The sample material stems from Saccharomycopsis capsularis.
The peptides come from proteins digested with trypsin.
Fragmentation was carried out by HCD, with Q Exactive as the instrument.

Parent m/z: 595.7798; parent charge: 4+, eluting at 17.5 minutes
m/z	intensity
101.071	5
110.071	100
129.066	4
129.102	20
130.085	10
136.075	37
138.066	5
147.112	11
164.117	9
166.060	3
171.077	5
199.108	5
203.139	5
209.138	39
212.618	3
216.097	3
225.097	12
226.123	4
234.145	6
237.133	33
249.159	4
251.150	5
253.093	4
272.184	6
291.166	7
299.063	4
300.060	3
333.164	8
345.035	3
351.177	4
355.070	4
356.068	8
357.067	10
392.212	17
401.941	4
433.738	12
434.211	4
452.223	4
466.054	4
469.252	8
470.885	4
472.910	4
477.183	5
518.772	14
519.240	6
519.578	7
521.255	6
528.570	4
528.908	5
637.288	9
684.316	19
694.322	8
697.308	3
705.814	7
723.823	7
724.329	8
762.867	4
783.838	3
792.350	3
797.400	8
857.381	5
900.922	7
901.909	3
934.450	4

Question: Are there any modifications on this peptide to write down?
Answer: No, none to report.

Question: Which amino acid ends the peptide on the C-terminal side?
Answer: It is lysine (K).

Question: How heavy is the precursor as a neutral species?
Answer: 2379.090 Da, found by subtracting 1.00728 from the m/z and multiplying the difference by 4.

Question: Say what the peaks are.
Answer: 110.071 [Imm-H]; 209.138 [a2]; 136.075 [Imm-Y]; 237.133 [b2]; 129.102 [y1-18]; 684.316 [y6]; 392.212 [y4]; 225.097 [int(HS)]; 147.112 [y1]; 130.085 [y1-17]; 637.288 [y11^2]; 333.164 [b3-18]; 724.329 [b13^2+i]; 797.400 [y7]; 694.322 [b7]; 705.814 [y12^2]; 900.922 [y16^2]; 291.166 [y3]; 723.823 [b13^2]; 521.255 [y5]; 234.145 [y2]; 857.381 [b8]; 477.183 [int(HSHD)]; 101.071 [Imm-Q]; 251.150 [int(LH)]; 528.908 [b14^3+i]; 253.093 [int(HD)]; 934.450 [y8]; 351.177 [b3]; 528.570 [b14^3]; 452.223 [b4]; 434.211 [b4-18]; 470.885 [y12^3]; 783.838 [b14-17^2]; 697.308 [b18^3]; 792.350 [b14^2]; 216.097 [int(NT)]

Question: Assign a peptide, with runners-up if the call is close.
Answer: HVNTQGGYLHSHDHLYETGSK (confidence 99%)